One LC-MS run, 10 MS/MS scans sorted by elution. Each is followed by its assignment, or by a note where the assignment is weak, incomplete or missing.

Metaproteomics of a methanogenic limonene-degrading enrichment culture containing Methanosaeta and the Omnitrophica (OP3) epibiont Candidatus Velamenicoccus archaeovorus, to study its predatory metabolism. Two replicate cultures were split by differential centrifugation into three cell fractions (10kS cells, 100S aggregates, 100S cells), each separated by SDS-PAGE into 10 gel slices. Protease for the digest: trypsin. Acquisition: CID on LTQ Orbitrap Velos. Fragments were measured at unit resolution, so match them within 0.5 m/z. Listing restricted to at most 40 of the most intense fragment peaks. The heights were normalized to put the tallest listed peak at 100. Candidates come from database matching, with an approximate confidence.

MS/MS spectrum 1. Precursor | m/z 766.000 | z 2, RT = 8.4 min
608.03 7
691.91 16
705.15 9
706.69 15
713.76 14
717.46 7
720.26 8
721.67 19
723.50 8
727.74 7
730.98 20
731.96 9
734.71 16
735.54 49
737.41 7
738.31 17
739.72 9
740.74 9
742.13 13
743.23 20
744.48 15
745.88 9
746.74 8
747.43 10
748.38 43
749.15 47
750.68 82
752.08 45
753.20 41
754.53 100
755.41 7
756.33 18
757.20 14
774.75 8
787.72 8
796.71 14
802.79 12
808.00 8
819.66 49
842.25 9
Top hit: none found

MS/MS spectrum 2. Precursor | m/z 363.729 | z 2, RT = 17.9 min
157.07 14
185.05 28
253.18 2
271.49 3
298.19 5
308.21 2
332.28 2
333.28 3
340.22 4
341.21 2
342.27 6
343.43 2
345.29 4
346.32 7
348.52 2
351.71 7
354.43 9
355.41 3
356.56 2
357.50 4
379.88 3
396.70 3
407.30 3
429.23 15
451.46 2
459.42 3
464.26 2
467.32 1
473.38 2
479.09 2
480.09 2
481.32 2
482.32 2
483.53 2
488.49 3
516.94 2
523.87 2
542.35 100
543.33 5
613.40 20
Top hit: IALANPK (confidence 0.65); or something else (confidence 0.35)
Ion assignments:
157.07 14 a2
185.05 28 b2
253.18 2 n/a
271.49 3 n/a
298.19 5 b3
308.21 2 n/a
332.28 2 n/a
333.28 3 n/a
340.22 4 y3-H2O
341.21 2 n/a
342.27 6 n/a
343.43 2 n/a
345.29 4 n/a
346.32 7 n/a
348.52 2 n/a
351.71 7 n/a
354.43 9 precursor-H2O^2
355.41 3 n/a
356.56 2 n/a
357.50 4 n/a
379.88 3 n/a
396.70 3 n/a
407.30 3 n/a
429.23 15 y4
451.46 2 n/a
459.42 3 n/a
464.26 2 n/a
467.32 1 n/a
473.38 2 n/a
479.09 2 n/a
480.09 2 n/a
481.32 2 n/a
482.32 2 n/a
483.53 2 n/a
488.49 3 n/a
516.94 2 n/a
523.87 2 n/a
542.35 100 y5
543.33 5 y5 iso1
613.40 20 y6

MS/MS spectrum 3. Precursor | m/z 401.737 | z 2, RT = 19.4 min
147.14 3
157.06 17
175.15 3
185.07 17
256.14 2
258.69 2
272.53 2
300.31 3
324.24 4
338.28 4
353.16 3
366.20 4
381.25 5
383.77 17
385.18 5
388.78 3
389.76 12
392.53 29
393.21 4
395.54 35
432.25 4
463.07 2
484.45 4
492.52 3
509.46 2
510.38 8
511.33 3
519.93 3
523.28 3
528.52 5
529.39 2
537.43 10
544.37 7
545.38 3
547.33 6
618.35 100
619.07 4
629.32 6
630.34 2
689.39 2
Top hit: AIAESLAK (confidence 0.85); or something else (confidence 0.15)
Ion assignments:
147.14 3 y1
157.06 17 a2
175.15 3 n/a
185.07 17 b2
256.14 2 b3
258.69 2 n/a
272.53 2 n/a
300.31 3 n/a
324.24 4 n/a
338.28 4 n/a
353.16 3 n/a
366.20 4 n/a
381.25 5 n/a
383.77 17 n/a
385.18 5 b4
388.78 3 n/a
389.76 12 n/a
392.53 29 precursor-H2O^2
393.21 4 n/a
395.54 35 n/a
432.25 4 n/a
463.07 2 n/a
484.45 4 n/a
492.52 3 n/a
509.46 2 n/a
510.38 8 n/a
511.33 3 n/a
519.93 3 n/a
523.28 3 n/a
528.52 5 n/a
529.39 2 n/a
537.43 10 n/a
544.37 7 n/a
545.38 3 n/a
547.33 6 y5
618.35 100 y6
619.07 4 n/a
629.32 6 n/a
630.34 2 n/a
689.39 2 n/a

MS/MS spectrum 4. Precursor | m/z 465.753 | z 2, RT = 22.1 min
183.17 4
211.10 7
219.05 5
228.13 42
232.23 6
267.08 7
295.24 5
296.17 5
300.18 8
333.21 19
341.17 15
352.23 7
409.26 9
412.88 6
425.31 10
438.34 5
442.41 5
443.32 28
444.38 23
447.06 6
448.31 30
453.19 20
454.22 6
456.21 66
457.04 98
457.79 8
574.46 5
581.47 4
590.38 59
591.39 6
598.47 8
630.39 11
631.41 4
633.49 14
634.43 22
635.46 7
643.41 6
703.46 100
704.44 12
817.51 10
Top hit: LNLEQTGR (confidence 0.85); or something else (confidence 0.15)
Ion assignments:
183.17 4 n/a
211.10 7 b2-NH3
219.05 5 n/a
228.13 42 b2
232.23 6 y2
267.08 7 n/a
295.24 5 n/a
296.17 5 n/a
300.18 8 n/a
333.21 19 y3
341.17 15 b3
352.23 7 y6^2
409.26 9 y7^2
412.88 6 n/a
425.31 10 n/a
438.34 5 n/a
442.41 5 a4
443.32 28 y4-H2O
444.38 23 n/a
447.06 6 n/a
448.31 30 n/a
453.19 20 b4-NH3
454.22 6 b4-NH3 iso1
456.21 66 n/a
457.04 98 precursor-H2O^2
457.79 8 n/a
574.46 5 n/a
581.47 4 b5-NH3
590.38 59 y5
591.39 6 y5 iso1
598.47 8 b5
630.39 11 n/a
631.41 4 n/a
633.49 14 n/a
634.43 22 n/a
635.46 7 n/a
643.41 6 n/a
703.46 100 y6
704.44 12 y6 iso1
817.51 10 y7

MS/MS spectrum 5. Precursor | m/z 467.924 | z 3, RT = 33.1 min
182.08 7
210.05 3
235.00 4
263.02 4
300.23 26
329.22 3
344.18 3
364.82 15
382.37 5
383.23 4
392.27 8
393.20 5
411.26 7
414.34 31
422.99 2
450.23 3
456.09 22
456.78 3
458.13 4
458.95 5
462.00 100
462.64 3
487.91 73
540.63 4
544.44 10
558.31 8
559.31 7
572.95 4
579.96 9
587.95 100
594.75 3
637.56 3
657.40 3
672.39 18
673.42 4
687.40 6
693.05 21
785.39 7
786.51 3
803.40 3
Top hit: QVSLFVENRPGR (confidence 0.99)
Ion assignments:
182.08 7 n/a
210.05 3 b2-H2O
235.00 4 n/a
263.02 4 n/a
300.23 26 y5^2
329.22 3 y3
344.18 3 n/a
364.82 15 y6^2
382.37 5 n/a
383.23 4 n/a
392.27 8 y10^3
393.20 5 n/a
411.26 7 b4-NH3
414.34 31 y7^2
422.99 2 n/a
450.23 3 n/a
456.09 22 n/a
456.78 3 n/a
458.13 4 n/a
458.95 5 n/a
462.00 100 precursor-H2O^3
462.64 3 n/a
487.91 73 y8^2
540.63 4 n/a
544.44 10 y9^2
558.31 8 b5-NH3
559.31 7 n/a
572.95 4 n/a
579.96 9 n/a
587.95 100 y10^2
594.75 3 n/a
637.56 3 y11^2
657.40 3 n/a
672.39 18 n/a
673.42 4 n/a
687.40 6 n/a
693.05 21 n/a
785.39 7 b7-H2O
786.51 3 b7-H2O iso1
803.40 3 b7

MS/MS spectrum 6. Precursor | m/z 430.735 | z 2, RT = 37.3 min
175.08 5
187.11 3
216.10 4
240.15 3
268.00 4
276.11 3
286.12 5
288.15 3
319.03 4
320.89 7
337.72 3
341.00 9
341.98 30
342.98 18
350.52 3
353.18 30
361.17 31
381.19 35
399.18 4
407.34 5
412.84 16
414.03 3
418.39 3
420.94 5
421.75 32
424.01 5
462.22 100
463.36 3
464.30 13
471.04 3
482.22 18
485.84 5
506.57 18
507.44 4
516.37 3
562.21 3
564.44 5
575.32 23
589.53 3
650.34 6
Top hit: EGVITWR (confidence 0.85); or something else (confidence 0.15)
Ion assignments:
175.08 5 y1
187.11 3 b2
216.10 4 n/a
240.15 3 n/a
268.00 4 n/a
276.11 3 n/a
286.12 5 b3
288.15 3 y4^2
319.03 4 n/a
320.89 7 n/a
337.72 3 y5^2
341.00 9 n/a
341.98 30 n/a
342.98 18 n/a
350.52 3 n/a
353.18 30 n/a
361.17 31 y2
381.19 35 b4-H2O
399.18 4 b4
407.34 5 n/a
412.84 16 n/a
414.03 3 n/a
418.39 3 n/a
420.94 5 n/a
421.75 32 precursor-H2O^2
424.01 5 n/a
462.22 100 y3
463.36 3 y3 iso1
464.30 13 n/a
471.04 3 n/a
482.22 18 b5-H2O
485.84 5 n/a
506.57 18 n/a
507.44 4 n/a
516.37 3 n/a
562.21 3 n/a
564.44 5 n/a
575.32 23 y4
589.53 3 n/a
650.34 6 n/a

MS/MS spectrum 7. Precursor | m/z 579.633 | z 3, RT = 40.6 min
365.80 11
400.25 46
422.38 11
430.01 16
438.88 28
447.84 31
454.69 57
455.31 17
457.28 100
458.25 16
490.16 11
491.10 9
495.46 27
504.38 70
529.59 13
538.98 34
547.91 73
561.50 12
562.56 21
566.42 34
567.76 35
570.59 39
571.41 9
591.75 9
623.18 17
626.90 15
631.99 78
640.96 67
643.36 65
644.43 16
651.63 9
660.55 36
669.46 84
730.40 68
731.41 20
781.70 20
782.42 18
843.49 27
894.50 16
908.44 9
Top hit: no peptide assigned

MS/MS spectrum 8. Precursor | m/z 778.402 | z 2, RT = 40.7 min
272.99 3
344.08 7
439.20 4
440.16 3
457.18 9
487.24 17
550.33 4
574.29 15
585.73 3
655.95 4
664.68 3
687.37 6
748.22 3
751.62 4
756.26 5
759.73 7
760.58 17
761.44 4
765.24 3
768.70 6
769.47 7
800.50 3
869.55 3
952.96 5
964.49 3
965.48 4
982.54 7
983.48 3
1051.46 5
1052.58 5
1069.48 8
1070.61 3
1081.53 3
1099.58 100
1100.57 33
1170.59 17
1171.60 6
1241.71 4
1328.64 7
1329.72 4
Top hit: not identified

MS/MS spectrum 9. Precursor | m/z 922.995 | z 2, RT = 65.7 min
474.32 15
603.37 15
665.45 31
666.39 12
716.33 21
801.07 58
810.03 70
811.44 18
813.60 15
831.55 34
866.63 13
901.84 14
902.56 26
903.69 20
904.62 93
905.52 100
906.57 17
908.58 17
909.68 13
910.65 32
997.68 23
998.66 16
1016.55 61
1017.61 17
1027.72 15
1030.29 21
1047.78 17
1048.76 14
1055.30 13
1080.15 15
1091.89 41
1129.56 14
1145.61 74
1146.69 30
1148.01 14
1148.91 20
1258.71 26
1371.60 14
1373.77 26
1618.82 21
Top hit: unidentified

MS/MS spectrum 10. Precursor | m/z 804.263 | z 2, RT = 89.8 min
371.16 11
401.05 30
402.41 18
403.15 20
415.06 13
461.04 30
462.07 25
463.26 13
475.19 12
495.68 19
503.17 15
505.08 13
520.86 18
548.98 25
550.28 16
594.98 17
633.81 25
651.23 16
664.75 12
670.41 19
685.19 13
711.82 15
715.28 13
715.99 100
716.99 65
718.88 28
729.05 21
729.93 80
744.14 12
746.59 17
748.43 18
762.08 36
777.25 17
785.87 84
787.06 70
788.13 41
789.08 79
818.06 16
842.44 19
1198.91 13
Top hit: none found